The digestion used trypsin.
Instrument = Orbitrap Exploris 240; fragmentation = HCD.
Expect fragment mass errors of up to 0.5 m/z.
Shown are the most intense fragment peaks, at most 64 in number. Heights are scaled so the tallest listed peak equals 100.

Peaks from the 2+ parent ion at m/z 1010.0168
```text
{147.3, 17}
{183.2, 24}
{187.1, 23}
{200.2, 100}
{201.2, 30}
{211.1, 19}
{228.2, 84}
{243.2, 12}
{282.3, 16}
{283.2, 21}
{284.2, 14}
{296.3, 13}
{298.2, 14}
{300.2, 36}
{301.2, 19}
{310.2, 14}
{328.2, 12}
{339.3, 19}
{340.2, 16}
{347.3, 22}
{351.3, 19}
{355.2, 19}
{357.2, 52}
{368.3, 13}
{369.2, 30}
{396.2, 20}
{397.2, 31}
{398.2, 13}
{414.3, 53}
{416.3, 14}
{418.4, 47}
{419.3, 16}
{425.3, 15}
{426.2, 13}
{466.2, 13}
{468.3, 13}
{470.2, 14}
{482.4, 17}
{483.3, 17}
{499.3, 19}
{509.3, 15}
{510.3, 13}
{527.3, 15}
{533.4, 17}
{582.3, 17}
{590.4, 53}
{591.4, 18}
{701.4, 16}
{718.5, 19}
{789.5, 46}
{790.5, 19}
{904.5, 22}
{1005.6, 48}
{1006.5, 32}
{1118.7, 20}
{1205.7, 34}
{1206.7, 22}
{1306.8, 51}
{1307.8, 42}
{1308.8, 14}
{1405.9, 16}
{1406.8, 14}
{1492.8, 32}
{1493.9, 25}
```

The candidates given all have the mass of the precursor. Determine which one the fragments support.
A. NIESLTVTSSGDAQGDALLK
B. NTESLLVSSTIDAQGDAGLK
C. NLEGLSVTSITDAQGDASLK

The peptide is NLEGLSVTSITDAQGDASLK (C). Counting the matched b and y ions gives 3 for A, 1 for B and 18 for C.

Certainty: high
Fragment annotation:
y1: 147.3
a2: 200.2
b2-NH3: 211.1
b2: 228.2
y2-NH3: 243.2
b3-H2O: 339.3
y3: 347.3
b3: 357.2
b4-H2O: 396.2
b4-NH3: 397.2
b4: 414.3
y4: 418.4
y4 13C: 419.3
a5: 499.3
b5-H2O: 509.3
b5: 527.3
y5: 533.4
y6: 590.4
y6 13C: 591.4
y7-NH3: 701.4
y7: 718.5
y8: 789.5
y8 13C: 790.5
y9: 904.5
y10: 1005.6
y10 13C: 1006.5
y11: 1118.7
y12: 1205.7
y12 13C: 1206.7
y13: 1306.8
y13 13C: 1307.8
y14: 1405.9
y14 13C: 1406.8
y15: 1492.8
y15 13C: 1493.9